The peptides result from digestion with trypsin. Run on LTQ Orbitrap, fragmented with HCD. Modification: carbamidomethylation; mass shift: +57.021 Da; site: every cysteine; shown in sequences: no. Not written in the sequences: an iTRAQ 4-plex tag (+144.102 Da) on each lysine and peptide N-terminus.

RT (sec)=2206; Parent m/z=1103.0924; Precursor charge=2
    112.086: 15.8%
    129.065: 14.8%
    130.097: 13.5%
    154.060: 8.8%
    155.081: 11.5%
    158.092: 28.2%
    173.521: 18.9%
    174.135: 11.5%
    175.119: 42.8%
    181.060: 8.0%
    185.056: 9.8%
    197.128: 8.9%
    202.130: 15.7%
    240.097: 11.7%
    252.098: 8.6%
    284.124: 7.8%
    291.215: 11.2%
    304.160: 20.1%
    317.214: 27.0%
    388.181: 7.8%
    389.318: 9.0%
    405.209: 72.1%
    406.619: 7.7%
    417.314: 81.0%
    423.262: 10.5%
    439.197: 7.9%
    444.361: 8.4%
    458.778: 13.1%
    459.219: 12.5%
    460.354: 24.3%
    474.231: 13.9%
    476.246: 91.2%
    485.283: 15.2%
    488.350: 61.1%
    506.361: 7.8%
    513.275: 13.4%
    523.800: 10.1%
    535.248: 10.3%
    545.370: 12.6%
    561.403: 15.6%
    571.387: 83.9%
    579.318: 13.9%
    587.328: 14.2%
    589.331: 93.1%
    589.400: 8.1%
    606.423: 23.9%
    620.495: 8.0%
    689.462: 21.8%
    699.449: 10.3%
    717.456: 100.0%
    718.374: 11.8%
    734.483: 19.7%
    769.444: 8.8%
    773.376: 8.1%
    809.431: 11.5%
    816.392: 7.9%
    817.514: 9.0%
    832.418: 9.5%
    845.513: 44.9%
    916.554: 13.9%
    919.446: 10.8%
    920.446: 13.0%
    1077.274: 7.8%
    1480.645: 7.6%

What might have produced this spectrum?
KATQQAEQLSNELATER 99%

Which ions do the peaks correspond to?
y1 175.119
y2 304.160
y3 405.209
y4 476.246
y5 589.331
y6 718.374
y7 832.418
y8 919.446
b1 417.314
b2 488.350
b3 589.400
b4 717.456
b5 845.513
b6 916.554
b8++ 587.328
y1-NH3 158.092
y3-NH3 388.181
y4-NH3 459.219
b3-H2O 571.387
b4-H2O 699.449
a1 389.318
a2 460.354
a3 561.403
a5 817.514
imm(R-NH3) 112.086